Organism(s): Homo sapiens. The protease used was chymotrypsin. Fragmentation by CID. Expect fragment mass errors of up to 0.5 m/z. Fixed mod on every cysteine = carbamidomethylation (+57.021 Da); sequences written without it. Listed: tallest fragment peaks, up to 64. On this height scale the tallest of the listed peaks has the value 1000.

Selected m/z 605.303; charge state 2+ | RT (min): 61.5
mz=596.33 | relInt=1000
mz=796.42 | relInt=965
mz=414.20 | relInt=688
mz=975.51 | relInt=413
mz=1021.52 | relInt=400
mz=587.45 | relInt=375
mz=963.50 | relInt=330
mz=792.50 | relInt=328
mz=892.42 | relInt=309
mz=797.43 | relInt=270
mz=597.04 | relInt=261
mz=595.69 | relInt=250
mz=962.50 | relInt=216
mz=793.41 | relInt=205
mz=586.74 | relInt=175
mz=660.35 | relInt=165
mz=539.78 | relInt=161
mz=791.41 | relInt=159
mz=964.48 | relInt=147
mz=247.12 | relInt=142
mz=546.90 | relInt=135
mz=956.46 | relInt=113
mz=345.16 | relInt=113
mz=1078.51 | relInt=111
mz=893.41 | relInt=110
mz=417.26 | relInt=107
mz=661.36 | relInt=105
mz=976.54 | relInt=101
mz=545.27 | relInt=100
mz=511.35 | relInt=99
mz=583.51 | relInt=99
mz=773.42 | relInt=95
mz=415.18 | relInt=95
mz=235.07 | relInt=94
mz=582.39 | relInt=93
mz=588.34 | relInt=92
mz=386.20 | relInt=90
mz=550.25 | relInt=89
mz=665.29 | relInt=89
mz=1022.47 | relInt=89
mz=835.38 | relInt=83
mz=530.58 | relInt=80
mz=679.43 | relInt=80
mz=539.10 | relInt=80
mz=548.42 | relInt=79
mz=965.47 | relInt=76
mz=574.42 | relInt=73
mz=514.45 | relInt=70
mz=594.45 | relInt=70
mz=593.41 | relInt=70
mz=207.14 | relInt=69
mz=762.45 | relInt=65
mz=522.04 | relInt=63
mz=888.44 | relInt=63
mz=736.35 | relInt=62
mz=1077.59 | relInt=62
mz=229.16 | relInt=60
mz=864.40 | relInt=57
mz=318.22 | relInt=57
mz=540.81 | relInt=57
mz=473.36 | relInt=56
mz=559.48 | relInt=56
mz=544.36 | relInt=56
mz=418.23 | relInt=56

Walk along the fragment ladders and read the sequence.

Given a precursor m/z of 605.303 and a charge of 2+, the neutral mass equals 1208.591 Da.

Reading the y ions from the C-terminus, with water plus a proton (19.018) as the start:
y? 318.22: +299.20 = a gap consistent with L/I + W
y? 417.26: +99.04 = V
y? 545.27: +128.01 = K/Q
y? 660.35: +115.08 = D
y? 773.42: +113.07 = L/I
y? 888.44: +115.02 = D
y? 975.51: +87.07 = S
Subtracting the last y ion from MH+: 234.09 = a gap consistent with A + Y, or F + S, or H + P, or M(+15.99) + S

The b ladder begins at 1.007 (a proton) and is read from the N-terminus:
b2 235.07: +234.06 = a gap consistent with A + Y, or F + S, or H + P, or M(+15.99) + S
b? 550.25: +315.18 = a gap consistent with E + W
b? 665.29: +115.04 = D
b? 793.41: +128.12 = K/Q
b? 892.42: +99.01 = V
b? 1021.52: +129.10 = E
b? 1078.51: +56.99 = G
MH+ less water exceeds the last b ion by 113.08, corresponding to L/I

The steps fix <234.06>SDLD(K/Q)VEGL, where a mass stands for residues that they leave open. L stands for leucine or isoleucine, which have the same mass.

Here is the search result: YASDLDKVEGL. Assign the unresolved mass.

234.06: YA, 234.100 by calculation
Total: 1208.592 Da calculated, 1208.591 Da from the precursor.

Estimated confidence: 99%
Fragment ions:
* 318.22 = y3
* 417.26 = y4
* 545.27 = y5
* 660.35 = y6
* 773.42 = y7
* 888.44 = y8
* 975.51 = y9
* 235.07 = b2
* 550.25 = b5
* 665.29 = b6
* 793.41 = b7
* 892.42 = b8
* 1021.52 = b9
* 511.35 = b9 2+
* 1078.51 = b10
* 539.78 = b10 2+
* 207.14 = a2
* 864.40 = a8
* 596.33 = parent-H2O 2+
* 893.41 = b8 13C
* 976.54 = y9 13C
* 1022.47 = b9 13C